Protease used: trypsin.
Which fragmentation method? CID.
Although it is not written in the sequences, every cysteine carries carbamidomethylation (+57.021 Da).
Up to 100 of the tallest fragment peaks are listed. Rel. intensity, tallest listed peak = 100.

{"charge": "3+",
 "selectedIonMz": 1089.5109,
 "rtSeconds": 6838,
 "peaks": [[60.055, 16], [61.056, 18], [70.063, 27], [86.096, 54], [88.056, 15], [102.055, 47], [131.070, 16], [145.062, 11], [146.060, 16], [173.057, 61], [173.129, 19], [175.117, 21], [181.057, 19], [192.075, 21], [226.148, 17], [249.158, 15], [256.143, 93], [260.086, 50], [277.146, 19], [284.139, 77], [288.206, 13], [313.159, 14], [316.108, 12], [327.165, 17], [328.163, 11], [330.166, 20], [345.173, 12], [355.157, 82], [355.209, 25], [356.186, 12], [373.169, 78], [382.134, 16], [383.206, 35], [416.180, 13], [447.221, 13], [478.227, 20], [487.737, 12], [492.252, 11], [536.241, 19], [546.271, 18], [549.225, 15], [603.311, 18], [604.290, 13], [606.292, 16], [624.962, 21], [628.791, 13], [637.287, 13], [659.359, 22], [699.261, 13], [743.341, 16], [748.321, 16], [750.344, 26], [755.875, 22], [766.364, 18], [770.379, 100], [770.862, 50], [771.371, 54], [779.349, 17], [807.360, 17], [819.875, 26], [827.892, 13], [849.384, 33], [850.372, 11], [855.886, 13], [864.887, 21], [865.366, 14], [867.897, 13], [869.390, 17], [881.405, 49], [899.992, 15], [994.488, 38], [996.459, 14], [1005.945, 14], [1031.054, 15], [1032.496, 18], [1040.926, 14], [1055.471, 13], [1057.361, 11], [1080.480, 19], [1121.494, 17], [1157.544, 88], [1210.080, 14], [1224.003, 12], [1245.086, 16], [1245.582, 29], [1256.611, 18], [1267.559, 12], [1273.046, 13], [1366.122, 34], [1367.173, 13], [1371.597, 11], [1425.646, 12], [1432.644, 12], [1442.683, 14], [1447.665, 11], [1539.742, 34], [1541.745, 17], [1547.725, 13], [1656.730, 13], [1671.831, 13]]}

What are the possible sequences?
[Carbamyl]-ESLYNQANQIAHDEAPWVYLDYADELR
Confidence in the match: 90%

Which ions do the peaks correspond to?
70.063 → immonium P
86.096 → immonium L/I
102.055 → immonium E
145.062 → a1
173.057 → b1
175.117 → y1
256.143 → int. PW-CO
260.086 → b2
284.139 → int. PW
288.206 → y2
345.173 → a3
355.157 → b3-H2O
373.169 → b3
382.134 → int. HDE
383.206 → int. PWV
478.227 → int. SLYN
536.241 → b4
546.271 → int. PWVY
603.311 → y5
766.364 → y6
770.379 → y12++
819.875 → b14-H2O++
849.384 → b7
855.886 → b15-NH3++
881.405 → y7
994.488 → y8
996.459 → y16++
1005.945 → b17++
1055.471 → b18++
1157.544 → y9
1245.086 → y21++
1245.582 → y21++ isotope
1256.611 → y10
1366.122 → y23++
1425.646 → b24++
1442.683 → y11
1447.665 → y24++
1539.742 → y12
1547.725 → y26++
1656.730 → b14

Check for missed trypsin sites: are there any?
No missed cleavages.

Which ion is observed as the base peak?
The ion y12++ accounts for m/z 770.379: the last 12 residues (PWVYLDYADELR), charge 2+.

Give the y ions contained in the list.
y1, y2, y5, y6, y7, y8, y9, y10, y11, y12, y16, y21, y23, y24 and y26.